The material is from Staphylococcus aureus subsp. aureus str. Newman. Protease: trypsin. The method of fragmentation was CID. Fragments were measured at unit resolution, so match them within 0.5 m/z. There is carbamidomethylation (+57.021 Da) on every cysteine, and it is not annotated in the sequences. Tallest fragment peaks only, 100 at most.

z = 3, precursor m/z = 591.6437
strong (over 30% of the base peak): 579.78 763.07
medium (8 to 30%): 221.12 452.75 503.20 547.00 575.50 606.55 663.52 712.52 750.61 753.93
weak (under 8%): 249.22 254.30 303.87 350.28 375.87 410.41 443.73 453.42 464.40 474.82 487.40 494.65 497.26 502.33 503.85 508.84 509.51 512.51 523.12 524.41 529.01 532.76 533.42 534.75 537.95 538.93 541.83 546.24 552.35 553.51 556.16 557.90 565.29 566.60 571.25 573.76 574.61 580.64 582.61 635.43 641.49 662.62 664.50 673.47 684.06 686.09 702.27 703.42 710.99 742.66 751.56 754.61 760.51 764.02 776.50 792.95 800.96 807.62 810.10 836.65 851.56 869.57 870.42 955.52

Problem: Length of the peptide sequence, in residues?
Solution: It has 20 residues.

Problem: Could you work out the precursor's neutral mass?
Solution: Mass (neutral) 1771.909 Da, computed as (m/z − 1.00728) × 3.

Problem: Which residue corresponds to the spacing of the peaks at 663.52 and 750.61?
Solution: That is a gap of 87.09, so it matches serine (S) (residue mass 87.03).

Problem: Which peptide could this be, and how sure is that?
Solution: TFTGPHGGGGPGSGPVGVVK[+8.0142] (near certain, 99%)

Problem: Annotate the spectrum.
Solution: 221.12 [a2], 249.22 [b2], 452.75 [y10++], 503.20 [y18-H2O+++ or b12-H2O++], 512.51 [b12++], 547.00 [b13-H2O++], 575.50 [b14-H2O++], 606.55 [y6], 663.52 [y7], 664.50 [y7 M+1], 684.06 [y16++], 712.52 [y17++], 750.61 [y8], 753.93 [y18-H2O++], 760.51 [b18++], 763.07 [y18++], 807.62 [y9], 851.56 [b10-H2O], 869.57 [b10], 870.42 [b10 M+1]

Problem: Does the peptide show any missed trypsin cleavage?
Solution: No missed cleavages.

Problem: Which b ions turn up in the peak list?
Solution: b2, b10, b12 and b18.